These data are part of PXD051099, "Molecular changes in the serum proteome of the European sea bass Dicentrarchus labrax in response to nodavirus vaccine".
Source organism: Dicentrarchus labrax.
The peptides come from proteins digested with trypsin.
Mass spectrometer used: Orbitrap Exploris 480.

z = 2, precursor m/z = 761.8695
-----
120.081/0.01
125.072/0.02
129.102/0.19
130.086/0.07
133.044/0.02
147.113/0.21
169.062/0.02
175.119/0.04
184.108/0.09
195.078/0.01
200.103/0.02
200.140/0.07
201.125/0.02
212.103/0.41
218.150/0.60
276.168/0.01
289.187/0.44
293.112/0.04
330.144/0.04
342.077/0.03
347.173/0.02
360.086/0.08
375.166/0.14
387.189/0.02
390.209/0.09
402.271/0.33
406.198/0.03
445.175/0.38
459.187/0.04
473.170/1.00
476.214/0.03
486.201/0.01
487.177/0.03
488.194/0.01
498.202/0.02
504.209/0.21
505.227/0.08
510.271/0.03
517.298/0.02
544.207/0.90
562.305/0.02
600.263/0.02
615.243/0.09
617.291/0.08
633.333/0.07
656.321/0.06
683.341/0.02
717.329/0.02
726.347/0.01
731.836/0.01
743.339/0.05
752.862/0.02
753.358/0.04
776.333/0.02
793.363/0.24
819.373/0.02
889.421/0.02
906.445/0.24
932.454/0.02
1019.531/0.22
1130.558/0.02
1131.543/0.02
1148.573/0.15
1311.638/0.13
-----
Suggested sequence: (+26)-ANYELLC(cam)KDNTR - very low
Neutral mass: 1521.724 Da
Fragment annotation: 133.04 [immonium C(cam)], 175.12 [y1], 184.11 [a2], 195.08 [b2-NH3], 212.10 [b2], 276.17 [y2], 347.17 [a3], 375.17 [b3], 390.21 [y3], 406.20 [internal YEL], 476.21 [a4], 486.20 [b4-H2O], 487.18 [b4-NH3], 504.21 [b4], 510.27 [y8++], 600.26 [b5-NH3], 617.29 [b5], 633.33 [y5], 656.32 [y10++], 752.86 [parent-H2O++], 753.36 [parent-NH3++], 776.33 [y6-NH3], 793.36 [y6], 889.42 [y7-NH3], 906.45 [y7], 1019.53 [y8], 1130.56 [y9-H2O], 1131.54 [y9-NH3], 1148.57 [y9], 1311.64 [y10]